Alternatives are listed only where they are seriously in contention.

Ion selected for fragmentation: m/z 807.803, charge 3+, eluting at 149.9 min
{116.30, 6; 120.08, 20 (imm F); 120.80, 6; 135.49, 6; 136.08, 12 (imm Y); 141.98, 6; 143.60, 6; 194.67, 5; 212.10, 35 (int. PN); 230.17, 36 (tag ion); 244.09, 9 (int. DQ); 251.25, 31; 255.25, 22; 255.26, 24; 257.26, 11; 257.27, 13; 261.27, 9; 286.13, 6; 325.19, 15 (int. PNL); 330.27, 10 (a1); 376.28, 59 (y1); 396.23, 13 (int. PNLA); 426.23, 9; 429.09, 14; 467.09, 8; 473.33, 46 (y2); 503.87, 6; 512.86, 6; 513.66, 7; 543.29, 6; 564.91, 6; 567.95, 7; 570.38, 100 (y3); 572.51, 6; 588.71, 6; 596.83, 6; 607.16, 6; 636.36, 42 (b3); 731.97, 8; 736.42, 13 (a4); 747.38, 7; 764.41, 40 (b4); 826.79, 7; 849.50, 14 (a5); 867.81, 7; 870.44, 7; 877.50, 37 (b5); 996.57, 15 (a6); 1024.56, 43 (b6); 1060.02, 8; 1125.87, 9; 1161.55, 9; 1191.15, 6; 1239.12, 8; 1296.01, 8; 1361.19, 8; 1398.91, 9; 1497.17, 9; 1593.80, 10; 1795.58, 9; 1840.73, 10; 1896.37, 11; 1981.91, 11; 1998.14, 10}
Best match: K[+229.1629]YDQLFPNLAYGVLPPK[+229.1629]
Estimated confidence: fairly confident, 85%
Alternatives: none
PTMs: a TMT 6/10/11-plex tag on K1 and a TMT 6/10/11-plex tag on K17 | Molecular formula: C111[13C]8H183N23[15N]2O28 | Theoretical neutral mass: 2420.3873 Da | Explained intensity: 57% | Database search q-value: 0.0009 | From protein: Cytochrome P450 family 8 subfamily B member 1, tandem duplicate 2 (A0A3Q2ECB1) | Protein positions: 226-242 | Species: Cyprinodon variegatus | Observed mass: 2420.387 Da | Order taken from the database: K1-D3, P7-L14

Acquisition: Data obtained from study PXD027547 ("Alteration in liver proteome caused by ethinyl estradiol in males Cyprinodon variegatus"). The sample was obtained from Cyprinodon variegatus. Experimental condition: run type: fraction series; material: liver; sex: male; TMT mix: 5 ethinyl estradiol 100 ng/L pools and 5 solvent control (DMSO) pools; time: 7 days exposure. Digestion: trypsin. MS used: LTQ Orbitrap Elite.